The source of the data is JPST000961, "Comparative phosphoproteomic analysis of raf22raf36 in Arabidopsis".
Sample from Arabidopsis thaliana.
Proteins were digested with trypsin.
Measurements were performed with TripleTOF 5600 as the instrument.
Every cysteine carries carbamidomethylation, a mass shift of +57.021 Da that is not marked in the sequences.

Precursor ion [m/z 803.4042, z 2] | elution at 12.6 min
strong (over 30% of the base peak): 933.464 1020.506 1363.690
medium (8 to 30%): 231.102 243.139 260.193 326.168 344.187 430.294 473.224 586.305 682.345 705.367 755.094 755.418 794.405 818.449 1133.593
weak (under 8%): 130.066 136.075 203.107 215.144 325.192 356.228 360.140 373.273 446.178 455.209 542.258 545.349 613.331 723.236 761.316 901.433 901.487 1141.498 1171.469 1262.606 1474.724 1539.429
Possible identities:
1) IETELSDICDGILK [0.99]
Molecular formula: C68H116N16O26S
Calculated mass: 1604.7967 Da
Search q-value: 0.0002
Measured neutral mass: 1604.794 Da
Ions assigned: {"260.193": "y2", "430.294": "y4", "705.367": "y6", "818.449": "y7", "933.464": "y8", "1020.506": "y9", "1133.593": "y10", "1262.606": "y11", "1363.690": "y12", "682.345": "y12++", "344.187": "b3", "473.224": "b4", "586.305": "b5", "901.433": "b8", "1474.724": "y13-H2O", "326.168": "b3-H2O", "455.209": "b4-H2O", "794.405": "precursor-H2O++", "360.140": "ETE internal"}